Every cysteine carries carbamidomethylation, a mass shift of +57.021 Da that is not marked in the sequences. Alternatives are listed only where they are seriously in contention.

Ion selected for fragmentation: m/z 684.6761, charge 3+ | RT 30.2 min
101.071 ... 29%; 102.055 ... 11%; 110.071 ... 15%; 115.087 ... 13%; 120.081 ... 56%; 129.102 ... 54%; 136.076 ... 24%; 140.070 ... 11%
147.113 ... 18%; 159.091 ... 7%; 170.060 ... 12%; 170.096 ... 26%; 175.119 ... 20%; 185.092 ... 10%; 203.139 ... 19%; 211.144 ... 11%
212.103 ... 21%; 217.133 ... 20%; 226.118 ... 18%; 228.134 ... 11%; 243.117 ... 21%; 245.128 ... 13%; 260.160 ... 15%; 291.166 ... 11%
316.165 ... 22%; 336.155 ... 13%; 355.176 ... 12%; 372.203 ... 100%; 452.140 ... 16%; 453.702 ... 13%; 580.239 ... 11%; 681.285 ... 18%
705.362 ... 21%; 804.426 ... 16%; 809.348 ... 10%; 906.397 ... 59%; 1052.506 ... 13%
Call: FPFALEVQTLPQTCEGSK 99%
Chemical formula: C92H142N22O29S
Precursor error: +1.5 ppm
Cleavages seen: 9 of 17
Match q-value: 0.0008
Taxon: Equus caballus
Precursor neutral mass: 2051.006 Da
Residues the ladder does not order: F1-P2, F3-E6, Q8-L10, C14-E15, G16-S17
Explained peaks:
147.113: y1
291.166: y3
580.239: y5
681.285: y6
809.348: y7
906.397: y8
453.702: y8^2
245.128: b2
705.362: b6
804.426: b7
129.102: y1-H2O
217.133: a2
316.165: int. PFA
101.071: imm(Q)
102.055: imm(E)
120.081: imm(F)

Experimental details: Biological source: Equus caballus. Recorded for this sample: material: synovial fluid; extract: ProteoMiner depleted. Proteins were cut into peptides with trypsin. The instrument was Q Exactive.